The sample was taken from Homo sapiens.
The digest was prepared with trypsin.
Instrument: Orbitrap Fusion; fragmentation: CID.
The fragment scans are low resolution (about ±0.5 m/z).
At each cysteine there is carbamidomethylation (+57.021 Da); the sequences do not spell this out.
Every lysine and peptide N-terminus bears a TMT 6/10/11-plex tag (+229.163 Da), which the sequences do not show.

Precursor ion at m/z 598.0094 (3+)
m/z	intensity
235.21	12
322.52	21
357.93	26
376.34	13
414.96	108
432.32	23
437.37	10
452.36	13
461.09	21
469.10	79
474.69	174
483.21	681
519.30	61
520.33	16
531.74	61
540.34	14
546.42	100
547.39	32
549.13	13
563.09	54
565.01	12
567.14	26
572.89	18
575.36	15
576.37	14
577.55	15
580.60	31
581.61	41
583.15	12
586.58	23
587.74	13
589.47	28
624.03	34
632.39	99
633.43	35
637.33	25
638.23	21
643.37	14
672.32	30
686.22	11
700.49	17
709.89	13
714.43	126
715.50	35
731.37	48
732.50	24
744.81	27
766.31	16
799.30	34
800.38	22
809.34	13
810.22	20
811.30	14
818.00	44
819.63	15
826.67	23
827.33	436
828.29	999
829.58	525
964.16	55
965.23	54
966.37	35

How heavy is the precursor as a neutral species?
With 1.00728 as the proton mass, (m/z − 1.00728) × 3 = 1791.006 Da.

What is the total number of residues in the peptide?
The peptide has 15 residues.

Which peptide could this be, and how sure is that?
CGVPAIHPVLSGLSR
Estimated probability: 0.99
Alternative assignments: none close

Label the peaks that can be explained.
y8++ = 414.96; y4 = 432.32; y9-NH3++ or y9-H2O++ = 474.69; y9++ or b7++ = 483.21; y5 = 519.30; y5 isotope = 520.33; b3 = 546.42; b3 isotope = 547.39; y12++ = 624.03; y6 = 632.39; y6 isotope = 633.43; b10++ = 637.33; b5 = 714.43; b5 isotope = 715.50; y7 = 731.37; y7 isotope = 732.50; b6 = 827.33; y8 = 828.29

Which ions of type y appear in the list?
y4, y5, y6, y7, y8 and y12.

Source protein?
Chymotrypsinogen B2 (CTRB2, Q6GPI1), residues 19 to 33 (not unique: other genes encoding it, 1).